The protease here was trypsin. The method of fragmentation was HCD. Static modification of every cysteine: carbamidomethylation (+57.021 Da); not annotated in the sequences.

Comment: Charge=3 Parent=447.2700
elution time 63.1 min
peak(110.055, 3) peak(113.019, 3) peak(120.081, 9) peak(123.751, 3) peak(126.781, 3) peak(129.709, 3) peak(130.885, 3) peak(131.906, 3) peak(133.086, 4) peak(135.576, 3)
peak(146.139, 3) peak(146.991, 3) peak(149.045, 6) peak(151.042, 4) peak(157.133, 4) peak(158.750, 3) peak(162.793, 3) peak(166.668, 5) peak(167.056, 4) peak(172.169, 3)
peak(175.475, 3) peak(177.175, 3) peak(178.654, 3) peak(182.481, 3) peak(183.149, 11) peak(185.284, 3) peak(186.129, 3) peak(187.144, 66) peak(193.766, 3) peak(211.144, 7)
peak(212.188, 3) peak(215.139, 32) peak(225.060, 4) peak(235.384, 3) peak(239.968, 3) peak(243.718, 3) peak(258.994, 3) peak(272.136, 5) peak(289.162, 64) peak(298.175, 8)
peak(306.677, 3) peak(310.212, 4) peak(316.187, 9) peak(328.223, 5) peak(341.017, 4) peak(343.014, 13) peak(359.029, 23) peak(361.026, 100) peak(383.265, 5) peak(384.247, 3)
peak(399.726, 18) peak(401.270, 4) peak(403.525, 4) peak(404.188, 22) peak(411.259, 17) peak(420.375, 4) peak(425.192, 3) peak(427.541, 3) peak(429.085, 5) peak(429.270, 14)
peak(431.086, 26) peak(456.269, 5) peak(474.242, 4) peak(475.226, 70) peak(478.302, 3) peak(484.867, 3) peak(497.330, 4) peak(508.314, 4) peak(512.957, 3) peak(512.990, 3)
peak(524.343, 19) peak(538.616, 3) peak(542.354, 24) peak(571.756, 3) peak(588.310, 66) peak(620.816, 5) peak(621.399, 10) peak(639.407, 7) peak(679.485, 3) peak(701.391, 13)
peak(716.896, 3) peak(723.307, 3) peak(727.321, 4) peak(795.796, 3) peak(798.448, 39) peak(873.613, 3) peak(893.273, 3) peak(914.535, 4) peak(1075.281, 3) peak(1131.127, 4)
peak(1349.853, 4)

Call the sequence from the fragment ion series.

The precursor ion at m/z 447.2700 carries charge 3+, so its neutral mass is 1338.788 Da.

Starting from water plus a proton (19.018), the y series reads from the C-terminus:
y2 289.162: +270.144 = perhaps N + R (order unknown)
y3 404.188: +115.026 = possibly D
y4 475.226: +71.038 = A
y5 588.310: +113.084 = L/I
y6 701.391: +113.081 = L/I
y7 798.448: +97.057 = P
Intact peptide (MH+) less the final y ion: 541.35 = a stretch of undetermined residues

Start at 1.007 (a proton) and follow the b series from the N-terminus:
b2 215.139: +214.132 = perhaps L/I + T (order unknown)
b3 316.187: +101.048 = T
b4 429.270: +113.083 = L/I
b5 542.354: +113.084 = L/I
b6 639.407: +97.053 = P

Result: <gap 214.132>TLLPLLA<gap 115.026><gap 270.144>, incomplete where a mass is shown. I and L are not distinguished.

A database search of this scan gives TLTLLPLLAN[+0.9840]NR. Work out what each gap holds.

TL accounts for the 214.132 gap (calc. 214.132).
N[+0.9840] accounts for the 115.026 gap (calc. 115.027).
NR accounts for the 270.144 gap (calc. 270.144).
Whole peptide: calculated 1338.787 Da, measured 1338.788.

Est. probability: 99%
Ions assigned:
mz,ion
183.15,int(LP-CO)
187.14,a2
211.14,int(LP)
215.14,b2
272.14,y2-NH3
289.16,y2
298.18,b3-H2O
310.21,int(LTL-H2O)
316.19,b3
328.22,int(LTL)
399.73,y7^2
404.19,y3
411.26,b4-H2O
429.27,b4
456.27,y8^2
475.23,y4
524.34,b5-H2O
542.35,b5
588.31,y5
621.40,b6-H2O
639.41,b6
701.39,y6
798.45,y7